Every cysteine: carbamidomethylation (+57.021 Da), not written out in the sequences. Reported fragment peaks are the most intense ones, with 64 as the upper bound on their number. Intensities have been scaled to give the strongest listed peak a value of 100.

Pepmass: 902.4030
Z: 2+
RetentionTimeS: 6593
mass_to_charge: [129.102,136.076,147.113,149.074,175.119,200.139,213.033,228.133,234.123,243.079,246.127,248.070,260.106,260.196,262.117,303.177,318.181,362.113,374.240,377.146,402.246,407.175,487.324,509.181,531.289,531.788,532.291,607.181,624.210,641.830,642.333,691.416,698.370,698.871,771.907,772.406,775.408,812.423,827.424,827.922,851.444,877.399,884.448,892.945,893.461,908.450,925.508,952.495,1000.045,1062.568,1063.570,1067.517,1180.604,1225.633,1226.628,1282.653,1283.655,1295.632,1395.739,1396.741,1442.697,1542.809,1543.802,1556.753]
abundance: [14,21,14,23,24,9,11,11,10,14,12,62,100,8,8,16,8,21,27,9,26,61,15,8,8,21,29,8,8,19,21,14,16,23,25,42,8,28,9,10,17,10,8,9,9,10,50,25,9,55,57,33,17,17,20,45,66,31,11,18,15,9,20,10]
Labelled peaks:
147.113 y1 +K
260.196 y2 +L
374.240 y3 +N
487.324 y4 +I
691.416 y6 +GF
851.444 y7 +C
952.495 y8 +T
1067.517 y9 +D
1180.604 y10 +L
1295.632 y11 +D
1442.697 y12 +F
1556.753 y13 +N
248.070 b2 +SC
362.113 b3 +N
509.181 b4 +F
624.210 b5 +D
129.102 y1-H2O
607.181 b5-NH3
318.181 internal GFI
377.146 internal NFD
Peptide: SCNFDLDTCGFINLK (confidence 99%)
Modifications: only the fixed ones
Molecular formula: C77H118N20O26S2
Calculated mass: 1802.7968 Da
Intensity explained: 26%
Backbone bonds with an ion: 12 of 14
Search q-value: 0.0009
Protein match: MAM domain-containing protein (NEMVEDRAFT_v1g207188, A7S5N4)
Species: Nematostella vectensis
Observed mass: 1802.791 Da
Peptide ends: one end was not made by the enzyme
Residues the ladder does not order: S1-C2, G10-F11

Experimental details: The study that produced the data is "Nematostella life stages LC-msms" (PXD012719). The material is from Nematostella vectensis. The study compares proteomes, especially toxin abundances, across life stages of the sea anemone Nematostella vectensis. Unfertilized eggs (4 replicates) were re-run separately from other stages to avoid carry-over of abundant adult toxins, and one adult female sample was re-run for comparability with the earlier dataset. The sample was digested using trypsin. Spectra were recorded on Q Exactive using HCD fragmentation.